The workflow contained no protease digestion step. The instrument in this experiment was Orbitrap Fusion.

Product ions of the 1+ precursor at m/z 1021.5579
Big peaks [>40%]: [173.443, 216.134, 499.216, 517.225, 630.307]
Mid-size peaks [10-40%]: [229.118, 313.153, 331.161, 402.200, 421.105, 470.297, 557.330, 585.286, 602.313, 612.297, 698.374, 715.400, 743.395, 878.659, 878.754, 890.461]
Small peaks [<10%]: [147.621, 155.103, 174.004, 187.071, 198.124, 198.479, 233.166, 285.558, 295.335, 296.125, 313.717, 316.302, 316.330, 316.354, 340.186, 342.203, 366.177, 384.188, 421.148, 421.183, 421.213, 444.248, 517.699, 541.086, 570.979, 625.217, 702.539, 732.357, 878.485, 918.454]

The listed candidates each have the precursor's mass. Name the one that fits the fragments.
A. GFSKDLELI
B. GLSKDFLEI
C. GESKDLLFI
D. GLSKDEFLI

C - GESKDLLFI. Ion types: b and y; matched: 1 for A, 1 for B, 6 for C and 2 for D.

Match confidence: 0.99
Ions assigned:
* 187.071 = b2+
* 313.153 = internal-SKD-H2O
* 331.161 = internal-SKD
* 342.203 = internal-DLL
* 384.188 = b4-H2O+
* 402.200 = b4+
* 444.248 = internal-SKDL
* 470.297 = internal-KDLL
* 499.216 = b5-H2O+
* 517.225 = b5+
* 602.313 = a6+
* 612.297 = b6-H2O+
* 630.307 = b6+
* 715.400 = a7+
* 743.395 = b7+
* 890.461 = b8+